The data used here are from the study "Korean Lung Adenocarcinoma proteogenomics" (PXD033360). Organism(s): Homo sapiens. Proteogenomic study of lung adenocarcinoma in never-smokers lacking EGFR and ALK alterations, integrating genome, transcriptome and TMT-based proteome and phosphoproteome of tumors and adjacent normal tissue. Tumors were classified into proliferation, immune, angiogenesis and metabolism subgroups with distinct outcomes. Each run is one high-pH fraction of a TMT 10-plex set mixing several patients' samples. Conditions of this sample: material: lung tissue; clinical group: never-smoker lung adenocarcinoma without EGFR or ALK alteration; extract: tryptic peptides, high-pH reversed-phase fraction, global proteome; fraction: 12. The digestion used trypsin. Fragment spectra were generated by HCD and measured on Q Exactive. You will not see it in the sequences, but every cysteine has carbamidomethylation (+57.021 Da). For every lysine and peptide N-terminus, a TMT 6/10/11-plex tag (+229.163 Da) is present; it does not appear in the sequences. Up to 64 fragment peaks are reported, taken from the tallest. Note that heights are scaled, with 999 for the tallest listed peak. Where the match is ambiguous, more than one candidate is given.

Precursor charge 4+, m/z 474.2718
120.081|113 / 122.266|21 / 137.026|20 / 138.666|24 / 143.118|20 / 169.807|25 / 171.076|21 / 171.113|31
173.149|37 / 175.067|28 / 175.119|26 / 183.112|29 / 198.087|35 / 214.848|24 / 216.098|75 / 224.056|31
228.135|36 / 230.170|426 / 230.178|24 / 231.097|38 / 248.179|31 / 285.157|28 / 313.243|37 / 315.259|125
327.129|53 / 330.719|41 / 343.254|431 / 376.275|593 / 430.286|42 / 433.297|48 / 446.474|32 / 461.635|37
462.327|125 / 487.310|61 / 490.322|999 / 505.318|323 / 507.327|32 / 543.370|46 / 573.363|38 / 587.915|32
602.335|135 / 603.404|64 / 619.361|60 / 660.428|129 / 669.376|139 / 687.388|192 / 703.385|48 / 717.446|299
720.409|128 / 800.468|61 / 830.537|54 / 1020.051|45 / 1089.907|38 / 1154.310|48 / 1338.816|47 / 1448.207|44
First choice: LFIGGLNTETNEK - confident
Mods: only the fixed ones; Monoisotopic mass: 1893.0613 Da
Annotated peaks: {"120.081": "imm F", "143.118": "internal IG-CO", "171.113": "internal IG", "198.087": "internal NT-H2O", "216.098": "internal NT", "228.135": "internal LN", "230.170": "cleaved tag", "231.097": "internal TE", "285.157": "internal GLN", "315.259": "a1", "343.254": "b1", "376.275": "y1", "462.327": "a2", "487.310": "y2-H2O", "490.322": "b2", "505.318": "y2", "602.335": "y3-NH3", "603.404": "b3", "619.361": "y3", "660.428": "b4", "703.385": "y4-NH3", "717.446": "b5", "720.409": "y4", "830.537": "b6"}